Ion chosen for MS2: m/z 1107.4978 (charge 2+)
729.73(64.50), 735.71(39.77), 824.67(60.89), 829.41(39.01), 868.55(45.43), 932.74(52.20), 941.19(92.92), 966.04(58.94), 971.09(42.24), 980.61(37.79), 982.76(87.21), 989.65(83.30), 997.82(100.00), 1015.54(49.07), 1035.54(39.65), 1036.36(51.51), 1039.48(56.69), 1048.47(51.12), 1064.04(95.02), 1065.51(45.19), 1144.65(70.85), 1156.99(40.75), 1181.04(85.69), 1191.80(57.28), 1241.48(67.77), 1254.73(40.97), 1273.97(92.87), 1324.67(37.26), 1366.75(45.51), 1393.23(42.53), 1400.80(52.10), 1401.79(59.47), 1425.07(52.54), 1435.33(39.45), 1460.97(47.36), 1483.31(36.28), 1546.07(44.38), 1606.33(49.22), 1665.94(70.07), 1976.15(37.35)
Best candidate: EIEARDDWEQQYTSELTT (prob. 90%)
Modifications: none | Formula: C94H140N24O38 | Precursor error: +2.3 ppm | Matched intensity: 13% | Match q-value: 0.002 | Neutral mass: 2212.981 Da | Order not shown by the fragments: E1-D7, Y12-E15, L16-T18
Peaks accounted for: 829.41 = b7, 941.19 = b15^2, 1015.54 = b8, 1144.65 = b9, 1400.80 = b11

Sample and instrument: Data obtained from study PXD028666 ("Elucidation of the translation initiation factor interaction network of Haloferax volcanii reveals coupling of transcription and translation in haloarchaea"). The sample originates from Haloferax volcanii. Nickel-chelating Sepharose affinity eluates dialyzed, trypsin digested, C18 desalted; nanoLC on 50 cm C18 column, Orbitrap Velos Pro, data-dependent CID or HCD MS/MS; Proteome Discoverer SEQUEST search. Enzyme: trypsin. Recorded with CID fragmentation (instrument: LTQ Orbitrap Velos). The fragment scans are low resolution (about ±0.5 m/z).